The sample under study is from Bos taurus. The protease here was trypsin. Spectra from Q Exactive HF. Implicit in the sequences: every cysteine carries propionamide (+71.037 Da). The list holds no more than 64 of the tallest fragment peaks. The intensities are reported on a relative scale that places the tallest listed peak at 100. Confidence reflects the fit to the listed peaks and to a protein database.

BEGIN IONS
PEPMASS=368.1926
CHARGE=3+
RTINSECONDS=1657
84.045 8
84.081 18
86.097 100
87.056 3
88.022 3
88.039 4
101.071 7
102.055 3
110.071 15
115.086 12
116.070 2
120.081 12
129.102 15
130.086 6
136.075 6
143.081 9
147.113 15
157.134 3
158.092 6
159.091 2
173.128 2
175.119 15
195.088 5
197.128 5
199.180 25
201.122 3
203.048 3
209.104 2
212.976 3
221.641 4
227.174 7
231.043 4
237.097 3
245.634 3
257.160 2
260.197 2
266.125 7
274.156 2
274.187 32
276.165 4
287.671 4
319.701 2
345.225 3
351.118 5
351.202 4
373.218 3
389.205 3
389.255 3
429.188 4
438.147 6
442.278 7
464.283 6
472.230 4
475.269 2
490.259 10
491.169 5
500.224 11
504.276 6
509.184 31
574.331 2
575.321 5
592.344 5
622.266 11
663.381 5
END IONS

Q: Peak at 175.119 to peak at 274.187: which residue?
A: The residue mass of valine (V) is 99.068, which matches the gap of 99.068.

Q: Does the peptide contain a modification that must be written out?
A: No, there is none to report.

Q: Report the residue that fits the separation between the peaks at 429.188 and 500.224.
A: The gap equals 71.036 and corresponds to alanine (A), which has a residue mass of 71.037.

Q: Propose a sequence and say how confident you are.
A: GHAYAITDVR
Reliability: very high

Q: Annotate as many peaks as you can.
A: L/I immonium = 86.097 | D immonium = 88.039 | H immonium = 110.071 | Y immonium = 136.075 | y1-NH3 = 158.092 | y1 = 175.119 | b2 = 195.088 | int HA = 209.104 | y4^2 = 245.634 | y2-NH3 = 257.160 | b3 = 266.125 | y2 = 274.187 | b4 = 429.188 | a5 = 472.230 | y4 = 490.259 | b5 = 500.224
Likely interfering peptide: AAQLGFK, 2+, precursor 367.71. Ions: b2 = 143.081 | y1 = 147.113 | y3 = 351.202 | y4 = 464.283 | y5 = 592.344 | y6 = 663.381